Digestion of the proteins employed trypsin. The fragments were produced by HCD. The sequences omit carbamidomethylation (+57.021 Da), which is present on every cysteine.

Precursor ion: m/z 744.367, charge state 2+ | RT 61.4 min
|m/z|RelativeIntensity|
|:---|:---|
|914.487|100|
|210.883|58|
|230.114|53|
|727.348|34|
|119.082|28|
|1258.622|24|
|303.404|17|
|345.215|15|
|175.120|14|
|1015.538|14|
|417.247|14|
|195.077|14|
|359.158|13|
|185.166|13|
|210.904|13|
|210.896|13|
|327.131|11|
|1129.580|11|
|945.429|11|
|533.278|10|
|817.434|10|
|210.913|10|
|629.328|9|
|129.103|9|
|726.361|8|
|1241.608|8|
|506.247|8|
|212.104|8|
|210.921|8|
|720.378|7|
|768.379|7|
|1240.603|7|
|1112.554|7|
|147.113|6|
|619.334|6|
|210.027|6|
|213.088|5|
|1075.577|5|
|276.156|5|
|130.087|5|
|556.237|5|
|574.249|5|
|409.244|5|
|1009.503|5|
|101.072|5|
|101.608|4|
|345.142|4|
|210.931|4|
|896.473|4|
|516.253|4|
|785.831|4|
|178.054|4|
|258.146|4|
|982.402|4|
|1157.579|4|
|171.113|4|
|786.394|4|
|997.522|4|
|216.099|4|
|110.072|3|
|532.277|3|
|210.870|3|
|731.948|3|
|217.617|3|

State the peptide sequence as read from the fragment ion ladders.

The precursor ion at m/z 744.367 carries charge 2+, so its neutral mass is 1486.719 Da.

y ladder, starting at 19.018 for water plus a proton, read from the C-terminus:
y1 147.113: +128.095 = K
y2 276.156: +129.043 = E
y4 506.247: +230.091 = possibly E + T, or M + V
y5 619.334: +113.087 = L/I
y6 720.378: +101.044 = T
y7 817.434: +97.056 = P
y8 914.487: +97.053 = P
y9 1015.538: +101.051 = T
y10 1129.580: +114.042 = N
y11 1258.622: +129.042 = E
What is left from the last y ion to MH+: 229.10 = possibly Q + T

In the b series, reading runs from the N-terminus and begins at a proton (1.007):
b2 230.114: +229.107 = possibly Q + T
b3 359.158: +129.044 = E
b5 574.249: +215.091 = possibly N + T, or Q + S

From these steps alone: [gap 229.107]ENTPPTL[gap 230.091]EK. Read L as L or I.

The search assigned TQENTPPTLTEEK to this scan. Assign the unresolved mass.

TQ accounts for the 229.107 gap (calc. 229.106).
TE accounts for the 230.091 gap (calc. 230.090).
Its calculated mass is 1486.715 Da, and the precursor gives 1486.719.

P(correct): 0.99
What each peak is: 914.49: y8 | 230.11: b2 | 1258.62: y11 | 1015.54: y9 | 359.16: b3 | 327.13: internal ENT-H2O | 1129.58: y10 | 817.43: y7 | 129.10: y1-H2O | 1241.61: y11-H2O M+1 | 506.25: y4 | 212.10: b2-H2O | 720.38: y6 | 1240.60: y11-H2O | 1112.55: y10-NH3 | 147.11: y1 | 619.33: y5 | 213.09: b2-NH3 | 276.16: y2 | 130.09: y1-NH3 | 556.24: b5-H2O | 574.25: b5 | 409.24: internal PPTL | 101.07: Imm-Q | 345.14: internal ENT | 896.47: y8-H2O | 258.15: y2-H2O | 997.52: y9-H2O | 216.10: internal NT